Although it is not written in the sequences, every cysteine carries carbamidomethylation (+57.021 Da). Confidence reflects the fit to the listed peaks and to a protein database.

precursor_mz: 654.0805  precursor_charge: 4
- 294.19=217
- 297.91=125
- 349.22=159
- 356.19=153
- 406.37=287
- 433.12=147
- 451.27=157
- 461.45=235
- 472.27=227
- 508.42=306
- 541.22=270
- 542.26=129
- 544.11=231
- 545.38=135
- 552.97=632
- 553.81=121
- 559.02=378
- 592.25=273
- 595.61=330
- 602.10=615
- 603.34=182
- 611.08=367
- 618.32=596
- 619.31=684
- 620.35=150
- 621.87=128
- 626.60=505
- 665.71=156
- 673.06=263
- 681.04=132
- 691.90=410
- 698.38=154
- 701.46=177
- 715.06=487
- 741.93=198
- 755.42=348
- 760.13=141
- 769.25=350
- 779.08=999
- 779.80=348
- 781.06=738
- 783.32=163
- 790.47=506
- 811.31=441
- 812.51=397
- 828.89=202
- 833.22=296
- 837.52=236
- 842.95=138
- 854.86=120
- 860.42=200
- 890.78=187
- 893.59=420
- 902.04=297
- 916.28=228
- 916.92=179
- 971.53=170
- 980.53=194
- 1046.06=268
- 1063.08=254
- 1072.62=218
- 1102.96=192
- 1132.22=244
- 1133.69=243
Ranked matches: {"(fo)-HLYVLEFSDHPGIHEPLEPEVK": "favoured, 80%"}
Fragment ions:
- 294.19=217 <?>
- 297.91=125 <?>
- 349.22=159 <?>
- 356.19=153 <?>
- 406.37=287 <y7^2+>
- 433.12=147 <?>
- 451.27=157 <?>
- 461.45=235 <?>
- 472.27=227 <y4>
- 508.42=306 <?>
- 541.22=270 <b4>
- 542.26=129 <b4 13C>
- 544.11=231 <?>
- 545.38=135 <?>
- 552.97=632 <?>
- 553.81=121 <?>
- 559.02=378 <?>
- 592.25=273 <?>
- 595.61=330 <?>
- 602.10=615 <?>
- 603.34=182 <?>
- 611.08=367 <y16^3+>
- 618.32=596 <?>
- 619.31=684 <?>
- 620.35=150 <?>
- 621.87=128 <?>
- 626.60=505 <?>
- 665.71=156 <?>
- 673.06=263 <y12^2+>
- 681.04=132 <?>
- 691.90=410 <y18^3+>
- 698.38=154 <?>
- 701.46=177 <?>
- 715.06=487 <b18^3+>
- 741.93=198 <?>
- 755.42=348 <?>
- 760.13=141 <?>
- 769.25=350 <b13^2+>
- 779.08=999 <y20^3+>
- 779.80=348 <?>
- 781.06=738 <?>
- 783.32=163 <b6>
- 790.47=506 <?>
- 811.31=441 <y7>
- 812.51=397 <?>
- 828.89=202 <?>
- 833.22=296 <?>
- 837.52=236 <b14^2+>
- 842.95=138 <?>
- 854.86=120 <?>
- 860.42=200 <?>
- 890.78=187 <?>
- 893.59=420 <?>
- 902.04=297 <b15^2+>
- 916.28=228 <y16^2+>
- 916.92=179 <?>
- 971.53=170 <?>
- 980.53=194 <y17^2+>
- 1046.06=268 <?>
- 1063.08=254 <?>
- 1072.62=218 <?>
- 1102.96=192 <?>
- 1132.22=244 <?>
- 1133.69=243 <?>

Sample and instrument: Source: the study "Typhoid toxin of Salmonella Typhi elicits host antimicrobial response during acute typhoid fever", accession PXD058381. In terms of species, the sample is from Homo sapiens. Experimental condition: material: blood plasma, immunodepleted of 14 abundant proteins. Protease: trypsin. Instrument used: LTQ Orbitrap Elite. Fragmentation used: CID. Fragment tolerance: 0.5 m/z.